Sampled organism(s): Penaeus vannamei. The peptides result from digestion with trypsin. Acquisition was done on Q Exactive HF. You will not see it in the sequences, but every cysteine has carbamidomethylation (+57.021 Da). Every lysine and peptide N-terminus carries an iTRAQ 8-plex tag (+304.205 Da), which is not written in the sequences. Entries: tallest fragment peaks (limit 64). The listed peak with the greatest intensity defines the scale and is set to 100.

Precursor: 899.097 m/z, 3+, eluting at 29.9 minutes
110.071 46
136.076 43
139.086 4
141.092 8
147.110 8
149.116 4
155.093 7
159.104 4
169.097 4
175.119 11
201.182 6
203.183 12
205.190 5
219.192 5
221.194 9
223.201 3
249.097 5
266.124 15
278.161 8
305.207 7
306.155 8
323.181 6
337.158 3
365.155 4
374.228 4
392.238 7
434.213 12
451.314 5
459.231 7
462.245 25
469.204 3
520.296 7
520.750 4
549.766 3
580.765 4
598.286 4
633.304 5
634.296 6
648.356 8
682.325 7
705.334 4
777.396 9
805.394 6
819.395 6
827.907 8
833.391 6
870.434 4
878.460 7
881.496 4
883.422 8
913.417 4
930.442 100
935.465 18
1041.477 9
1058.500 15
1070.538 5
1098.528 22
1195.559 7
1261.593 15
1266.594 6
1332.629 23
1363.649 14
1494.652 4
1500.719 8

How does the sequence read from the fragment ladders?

Precursor m/z 899.097, charge 3+, neutral mass 2694.269 Da.

The y ladder begins at 19.018 (water plus a proton) and is read from the C-terminus:
y1 175.119: +156.101 = R
y3 462.245: +287.126 = a gap that may be M + R, or T + W (this step gives no order)
y5 634.296: +172.051 = a gap that may be D + G (this step gives no order)
y6 705.334: +71.038 = A
y ion 833.391: +128.057 = a gap that may be Q, or A + G (this step gives no order)
y ion 930.442: +97.051 = P
y ion 1058.500: +128.058 = Q
y ion 1195.559: +137.059 = H
y ion 1266.594: +71.035 = A
y ion 1363.649: +97.055 = P
Gap between the last y ion and the whole peptide (MH+): 1331.63 = a gap of unknown composition

b ladder, starting at 1.007 for a proton, read from the N-terminus:
b1 392.238: +391.231 = S with the terminal +304.21
b2 520.296: +128.058 = Q
b3 648.356: +128.060 = Q
b4 777.396: +129.040 = E
b5 878.460: +101.064 = T
b6 935.465: +57.005 = G
b7 1098.528: +163.063 = Y
b8 1261.593: +163.065 = Y
b9 1332.629: +71.036 = A
b11 1500.719: +168.090 = a gap that may be A + P (this step gives no order)

So far the sequence reads SQQETGYYAPAHQP<gap 128.057>A<gap 172.051><gap 287.126>R, with masses in place of the unread parts.

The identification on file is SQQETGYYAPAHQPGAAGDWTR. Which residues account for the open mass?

- GA: calculated 128.059, observed 128.057
- GD: calculated 172.048, observed 172.051
- WT: calculated 287.127, observed 287.126
Calculated mass 2694.273 Da; observed 2694.269 Da.

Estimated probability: 0.99
Marked peaks: 175.12 = y1, 462.25 = y3, 634.30 = y5, 705.33 = y6, 833.39 = y8, 930.44 = y9, 1058.50 = y10, 1195.56 = y11, 598.29 = y11++, 1266.59 = y12, 1363.65 = y13, 682.33 = y13++, 392.24 = b1, 520.30 = b2, 648.36 = b3, 777.40 = b4, 878.46 = b5, 935.47 = b6, 1098.53 = b7, 1261.59 = b8, 1332.63 = b9, 1500.72 = b11, 819.40 = b12++, 883.42 = b13++, 913.42 = y9-NH3, 1041.48 = y10-NH3, 520.75 = y10-H2O++, 1070.54 = a7, 169.10 = internal AP, 266.12 = internal HQ, 306.16 = internal PAH, 434.21 = internal PAHQ, 469.20 = internal PGAAGD, 110.07 = immonium H, 136.08 = immonium Y